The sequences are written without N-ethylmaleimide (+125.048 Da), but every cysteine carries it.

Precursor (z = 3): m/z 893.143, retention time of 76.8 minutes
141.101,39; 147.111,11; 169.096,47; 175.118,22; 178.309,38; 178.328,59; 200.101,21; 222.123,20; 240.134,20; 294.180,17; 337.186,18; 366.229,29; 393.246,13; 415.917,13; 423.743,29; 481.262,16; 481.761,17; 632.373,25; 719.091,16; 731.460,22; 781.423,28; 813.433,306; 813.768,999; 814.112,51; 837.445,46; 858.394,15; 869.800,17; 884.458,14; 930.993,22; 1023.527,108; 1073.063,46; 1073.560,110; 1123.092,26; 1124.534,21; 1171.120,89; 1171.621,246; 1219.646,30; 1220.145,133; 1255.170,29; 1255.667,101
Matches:
* APAPPVVGEGNSSLVIIDDDVSTLRR (very likely, 90%)
Elemental formula: C115H193N33O40
Theoretical neutral mass: 2676.4083 Da
Explained intensity: 36%
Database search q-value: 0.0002
Protein match: BY PROTMAP: gi|647403442|emb|CDR49556.1| RHTO0S28e00342g1_1 [Rhodosporidium toruloides] (FGENESH: predicted gene_5.247, A0A0K3CI09)
Protein's organism: Rhodotorula toruloides
Measured neutral mass: 2676.407 Da
Peak annotations: [(175.118, "y(1)"), (731.460, "y(6)"), (366.229, "y(6)++"), (423.743, "y(7)++"), (481.262, "y(8)++"), (1023.527, "y(19)++"), (1073.063, "y(20)++"), (1171.120, "y(22)++"), (1219.646, "y(23)++"), (813.433, "y(23)+++"), (1255.170, "y(24)++"), (169.096, "b(2)"), (240.134, "b(3)"), (337.186, "b(4)"), (632.373, "b(7)"), (222.123, "b(3)-H2O"), (141.101, "a(2)"), (294.180, "internal PPV"), (393.246, "internal PPVV"), (481.761, "y(8)++ 13C"), (1073.560, "y(20)++ 13C")]

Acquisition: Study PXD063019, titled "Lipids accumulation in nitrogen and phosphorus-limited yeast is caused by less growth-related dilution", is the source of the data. Organisms in this study: Yarrowia lipolytica and Rhodotorula toruloides. Recorded for this sample: strain: IFO0880; material: cells; method: label-free data-dependent acquisition, Orbitrap Fusion Lumos. Digestion protease: trypsin. Ion dissociation was performed by HCD.